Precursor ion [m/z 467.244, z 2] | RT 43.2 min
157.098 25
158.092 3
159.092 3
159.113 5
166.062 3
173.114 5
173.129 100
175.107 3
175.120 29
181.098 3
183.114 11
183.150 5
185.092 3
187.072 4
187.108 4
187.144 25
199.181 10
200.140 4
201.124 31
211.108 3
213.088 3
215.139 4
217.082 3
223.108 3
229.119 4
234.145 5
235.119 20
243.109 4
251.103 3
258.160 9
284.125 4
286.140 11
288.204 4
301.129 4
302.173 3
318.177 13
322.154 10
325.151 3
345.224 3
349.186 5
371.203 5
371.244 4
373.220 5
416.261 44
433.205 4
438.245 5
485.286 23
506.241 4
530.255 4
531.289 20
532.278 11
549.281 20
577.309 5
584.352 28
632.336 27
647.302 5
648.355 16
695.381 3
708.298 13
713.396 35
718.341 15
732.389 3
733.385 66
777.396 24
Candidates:
  GVEVNIM(+15.99)R | 98%
Modified residues: oxidation on M7; Formula: C38H68N12O13S; Calculated monoisotopic mass: 932.4750 Da; Intensity explained: 29%; Bond coverage: 5 of 7; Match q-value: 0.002; Observed mass: 932.473 Da; Stretches of unproven order: G1-V2, N5-I6
Fragment annotation: y1 at 175.12, y2 at 322.15, y4 at 549.28, y5 at 648.36, y6 at 777.40, b2 at 157.10, b3 at 286.14, y1-NH3 at 158.09, y3-CH4SO at 371.24, y4-CH4SO at 485.29, y5-CH4SO at 584.35, y6-CH4SO at 713.40

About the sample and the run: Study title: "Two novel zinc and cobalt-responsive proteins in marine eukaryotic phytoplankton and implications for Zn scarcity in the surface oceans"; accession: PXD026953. Sample details: organism: Thalassiosira pseudonana; strain: CCMP1335; material: whole cells; treatment: cobalt added (no zinc); time: log phase; medium: EDTA-buffered trace metal seawater medium. Proteins were digested with trypsin. Note that the instrument was Q Exactive.